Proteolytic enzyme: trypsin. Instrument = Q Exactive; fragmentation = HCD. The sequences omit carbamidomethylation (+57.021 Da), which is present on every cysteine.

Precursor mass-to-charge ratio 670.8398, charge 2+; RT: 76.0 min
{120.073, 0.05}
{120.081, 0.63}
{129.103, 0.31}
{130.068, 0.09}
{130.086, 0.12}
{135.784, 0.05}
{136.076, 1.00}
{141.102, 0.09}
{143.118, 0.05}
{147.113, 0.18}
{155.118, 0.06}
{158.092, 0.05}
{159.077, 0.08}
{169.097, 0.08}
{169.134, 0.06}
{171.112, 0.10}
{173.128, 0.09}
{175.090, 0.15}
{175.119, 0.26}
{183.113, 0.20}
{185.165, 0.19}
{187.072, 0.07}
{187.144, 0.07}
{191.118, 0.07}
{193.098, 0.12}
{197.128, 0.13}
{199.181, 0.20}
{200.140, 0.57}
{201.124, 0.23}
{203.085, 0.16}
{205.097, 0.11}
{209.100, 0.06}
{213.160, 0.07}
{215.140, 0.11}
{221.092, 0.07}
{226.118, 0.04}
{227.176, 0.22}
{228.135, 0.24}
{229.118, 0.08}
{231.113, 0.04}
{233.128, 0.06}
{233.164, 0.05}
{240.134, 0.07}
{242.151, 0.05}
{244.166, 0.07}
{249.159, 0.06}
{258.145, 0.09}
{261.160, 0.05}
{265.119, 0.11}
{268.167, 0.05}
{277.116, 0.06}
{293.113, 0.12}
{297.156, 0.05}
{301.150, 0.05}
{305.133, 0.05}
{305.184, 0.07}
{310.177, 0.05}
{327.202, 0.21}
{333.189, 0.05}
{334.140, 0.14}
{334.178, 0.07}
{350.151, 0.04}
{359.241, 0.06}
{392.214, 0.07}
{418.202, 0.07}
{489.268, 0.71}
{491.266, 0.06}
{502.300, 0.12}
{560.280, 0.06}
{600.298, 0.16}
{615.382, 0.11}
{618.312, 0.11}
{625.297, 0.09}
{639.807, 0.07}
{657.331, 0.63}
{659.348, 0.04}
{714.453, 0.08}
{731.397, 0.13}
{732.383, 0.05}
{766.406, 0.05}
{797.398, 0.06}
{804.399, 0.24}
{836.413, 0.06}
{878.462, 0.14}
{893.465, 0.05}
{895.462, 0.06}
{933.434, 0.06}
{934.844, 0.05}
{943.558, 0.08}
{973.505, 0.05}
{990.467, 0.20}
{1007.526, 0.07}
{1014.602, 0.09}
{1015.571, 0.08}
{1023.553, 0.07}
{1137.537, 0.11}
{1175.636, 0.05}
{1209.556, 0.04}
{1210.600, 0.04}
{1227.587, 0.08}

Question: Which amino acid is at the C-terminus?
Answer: Lysine, i.e. K.

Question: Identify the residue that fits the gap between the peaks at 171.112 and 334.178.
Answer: Delta = 163.066; match: tyrosine (Y) (residue mass 163.063).

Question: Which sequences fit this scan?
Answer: LGYEFIEPSTGK, very high

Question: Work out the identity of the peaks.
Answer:
120.081 Imm-F
129.103 y1-H2O
130.086 y1-NH3
136.076 Imm-Y
143.118 a2
147.113 y1
171.112 b2
301.150 y6-NH3 2+
305.184 y3
334.178 b3
392.214 y4
489.268 y5
600.298 y6-H2O
618.312 y6
731.397 y7
878.462 y8
990.467 y9-NH3
1137.537 b10
1209.556 y11-H2O
1227.587 y11

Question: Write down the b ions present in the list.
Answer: b2, b3 and b10.

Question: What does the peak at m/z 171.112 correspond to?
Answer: m/z 171.112 represents b2, namely the first 2 residues (LG), charge 1+.